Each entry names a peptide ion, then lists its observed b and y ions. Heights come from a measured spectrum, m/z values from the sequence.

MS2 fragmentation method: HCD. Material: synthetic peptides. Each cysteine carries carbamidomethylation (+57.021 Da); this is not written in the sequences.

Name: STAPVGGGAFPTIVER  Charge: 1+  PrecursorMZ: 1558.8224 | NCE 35
175.119   1.00 <y1>
260.124   0.02 <b3>
304.162   0.10 <y2>
357.177   0.08 <b4>
403.230   0.13 <y3>
513.267   0.03 <b6>
516.314   0.18 <y4>
570.288   0.06 <b7>
617.362   0.04 <y5>
627.310   0.07 <b8>
698.347   0.23 <b9>
714.414   0.55 <y6>
845.415   0.25 <b10>
861.483   0.19 <y7>
932.520   0.10 <y8>
942.468   0.03 <b11>
989.541   0.13 <y9>
1043.516   0.05 <b12>
1046.563   0.10 <y10>
1103.584   0.15 <y11>
1156.600   0.04 <b13>
1202.653   0.03 <y12>
1255.668   0.06 <b14>
1299.706   0.26 <y13>
1370.743   0.14 <y14>
1384.711   0.07 <b15>

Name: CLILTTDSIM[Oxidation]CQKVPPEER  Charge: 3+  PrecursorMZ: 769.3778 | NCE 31
175.119   0.23 <y1>
274.122   0.55 <b2>
304.162   0.11 <y2>
387.206   0.34 <b3>
530.257   0.04 <y4>
627.310   1.00 <y5>
726.378   0.12 <y6>
745.361   0.04 <y12(2+)>
802.874   0.03 <y13(2+)>
853.398   0.10 <y14(2+)>
903.922   0.22 <y15(2+)>
960.464   0.23 <y16(2+)>
982.532   0.03 <y8>
1017.006   0.13 <y17(2+)>
1066.507   0.08 <b18(2+)>

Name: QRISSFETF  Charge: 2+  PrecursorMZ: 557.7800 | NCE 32
166.086   0.83 <y1>
243.145   0.01 <b4(2+)>
267.134   0.69 <y2>
285.167   0.07 <b2>
286.661   0.01 <b5(2+)>
360.195   0.01 <b6(2+)>
396.177   0.01 <y3>
398.251   0.03 <b3>
424.717   0.04 <b7(2+)>
475.241   0.05 <b8(2+)>
485.283   0.08 <b4>
572.315   0.27 <b5>
719.383   0.47 <b6>
848.426   1.00 <b7>
949.474   0.19 <b8>
986.494   0.01 <y8>

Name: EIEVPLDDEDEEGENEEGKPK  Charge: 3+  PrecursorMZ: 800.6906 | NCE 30
147.113   0.03 <y1>
243.134   0.17 <b2>
244.166   0.23 <y2>
372.177   0.25 <b3>
372.261   0.02 <y3>
429.282   0.06 <y4>
471.245   0.02 <b4>
558.325   0.04 <y5>
623.283   0.02 <y11(2+)>
687.367   0.02 <y6>
745.318   0.03 <y13(2+)>
801.410   0.30 <y7>
802.832   0.03 <y14(2+)>
860.345   0.08 <y15(2+)>
916.887   0.08 <y16(2+)>
965.413   1.00 <y17(2+)>
987.474   0.08 <y9>
1014.948   0.08 <y18(2+)>
1079.469   0.03 <y19(2+)>
1116.517   0.06 <y10>
1245.559   0.04 <y11>
1360.586   0.04 <y12>
1489.629   0.03 <y13>
1604.656   0.02 <y14>
1719.683   0.02 <y15>

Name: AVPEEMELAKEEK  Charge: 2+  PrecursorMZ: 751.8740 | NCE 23
147.113   0.01 <y1>
171.113   0.03 <b2>
276.155   0.02 <y2>
405.198   0.01 <y3>
533.293   0.01 <y4>
553.774   0.01 <y9(2+)>
666.821   1.00 <y11(2+)>
716.355   0.01 <y12(2+)>
717.414   0.01 <y6>
970.455   0.01 <b9>
977.497   0.01 <y8>
1106.540   0.02 <y9>
1227.593   0.01 <b11>
1332.635   0.05 <y11>

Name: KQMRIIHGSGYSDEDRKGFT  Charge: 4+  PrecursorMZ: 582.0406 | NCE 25
120.066   0.23 <y1>
304.679   0.29 <y5(2+)>
362.193   0.30 <y6(2+)>
385.739   0.10 <b6(2+)>
426.714   0.44 <y7(2+)>
454.268   0.46 <b7(2+)>
491.914   0.07 <b13(3+)>
519.231   0.24 <y14(3+)>
526.295   0.07 <b9(2+)>
554.806   0.07 <b10(2+)>
636.338   0.06 <b11(2+)>
637.786   0.07 <y11(2+)>
668.002   0.12 <b17(3+)>
681.302   0.14 <y12(2+)>
687.009   0.12 <b18(3+)>
690.334   0.27 <y18(3+)>
709.813   0.52 <y13(2+)>
733.020   1.00 <y19(3+)>
736.032   0.24 <b19(3+)>
737.367   0.59 <b13(2+)>
770.471   0.07 <b6>
778.342   0.19 <y14(2+)>
801.888   0.17 <b14(2+)>
859.402   0.14 <b15(2+)>

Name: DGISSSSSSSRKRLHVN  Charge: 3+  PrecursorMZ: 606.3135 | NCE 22
133.061   0.01 <y1>
173.056   0.01 <b2>
286.140   0.13 <b3>
373.172   0.05 <b4>
590.284   0.01 <b12(2+)>
635.852   0.02 <y11(2+)>
679.368   0.08 <y12(2+)>
722.884   0.20 <y13(2+)>
766.400   1.00 <y14(2+)>
822.942   0.03 <y15(2+)>
842.940   0.03 <b16(2+)>

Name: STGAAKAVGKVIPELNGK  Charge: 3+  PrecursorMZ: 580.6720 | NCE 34
147.113   0.12 <y1>
189.087   0.21 <b2>
204.134   0.09 <y2>
216.134   0.01 <y4(2+)>
246.108   0.06 <b3>
317.146   0.06 <b4>
318.177   0.15 <y3>
329.182   0.22 <y6(2+)>
385.724   0.03 <y7(2+)>
388.183   0.04 <b5>
431.261   0.16 <y4>
436.253   0.03 <b10(2+)>
485.788   0.16 <b11(2+)>
499.306   0.03 <y9(2+)>
516.278   0.02 <b6>
527.816   0.01 <y10(2+)>
542.330   0.06 <b12(2+)>
560.304   0.07 <y5>
587.315   0.08 <b7>
612.869   0.02 <y12(2+)>
655.377   0.01 <b14(2+)>
657.357   1.00 <y6>
676.917   0.02 <y13(2+)>
686.383   0.10 <b8>
712.435   0.05 <y14(2+)>
743.405   0.04 <b9>
747.954   0.02 <y15(2+)>
770.441   0.16 <y7>
776.464   0.13 <y16(2+)>
826.988   0.01 <y17(2+)>
869.509   0.06 <y8>
871.500   0.06 <b10>
970.568   0.05 <b11>
997.604   0.01 <y9>
1054.625   0.04 <y10>
1083.652   0.02 <b12>
1153.694   0.02 <y11>
1224.731   0.02 <y12>